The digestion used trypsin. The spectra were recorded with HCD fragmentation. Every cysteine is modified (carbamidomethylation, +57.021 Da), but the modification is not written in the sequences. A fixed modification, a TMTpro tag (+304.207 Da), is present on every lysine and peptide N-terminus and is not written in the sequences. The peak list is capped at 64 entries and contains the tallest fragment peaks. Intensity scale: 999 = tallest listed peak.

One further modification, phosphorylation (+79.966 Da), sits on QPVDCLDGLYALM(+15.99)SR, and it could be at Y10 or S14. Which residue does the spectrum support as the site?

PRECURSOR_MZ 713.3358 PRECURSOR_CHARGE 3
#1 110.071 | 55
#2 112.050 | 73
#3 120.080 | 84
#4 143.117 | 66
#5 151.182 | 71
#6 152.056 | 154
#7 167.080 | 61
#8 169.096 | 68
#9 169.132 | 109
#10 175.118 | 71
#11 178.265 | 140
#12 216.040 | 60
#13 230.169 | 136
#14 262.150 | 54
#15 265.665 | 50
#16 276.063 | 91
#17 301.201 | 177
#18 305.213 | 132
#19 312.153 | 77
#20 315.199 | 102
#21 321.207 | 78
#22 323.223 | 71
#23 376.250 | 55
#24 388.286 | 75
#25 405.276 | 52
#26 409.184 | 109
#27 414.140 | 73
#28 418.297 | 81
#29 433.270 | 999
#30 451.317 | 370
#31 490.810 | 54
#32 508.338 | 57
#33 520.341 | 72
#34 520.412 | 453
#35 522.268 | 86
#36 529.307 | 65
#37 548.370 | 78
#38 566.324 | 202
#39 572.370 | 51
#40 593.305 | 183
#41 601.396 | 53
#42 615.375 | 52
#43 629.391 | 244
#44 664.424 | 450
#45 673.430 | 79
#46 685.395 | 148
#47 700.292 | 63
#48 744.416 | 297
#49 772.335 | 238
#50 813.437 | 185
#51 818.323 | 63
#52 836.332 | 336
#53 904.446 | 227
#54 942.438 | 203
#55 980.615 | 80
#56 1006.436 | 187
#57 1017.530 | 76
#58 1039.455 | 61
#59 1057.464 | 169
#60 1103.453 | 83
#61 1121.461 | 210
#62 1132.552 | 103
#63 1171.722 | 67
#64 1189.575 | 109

The modification lies on Y10, hence QPVDCLDGLY(+79.97)ALM(+15.99)SR. On the basis of y3 at 409.184, y4 at 522.268 and y5 at 593.305, the site that fits is Y10, not S14.

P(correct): 99%
Annotation: 175.118 y1, 216.040 Y(ph) immonium, 262.150 y2, 305.213 intact tag, 312.153 internal PVD, 405.276 a1, 409.184 y3, 414.140 internal GLY(+79.97), 433.270 b1, 522.268 y4, 529.307 y5-CH4SO, 593.305 y5, 601.396 a3, 629.391 b3, 700.292 internal PVDCLD, 744.416 b4, 772.335 y6-CH4SO, 818.323 y6-H2O, 836.332 y6, 904.446 b5, 942.438 y8-CH4SO, 1006.436 y8, 1017.530 b6, 1057.464 y9-CH4SO, 1103.453 y9-H2O, 1121.461 y9, 1132.552 b7, 1189.575 b8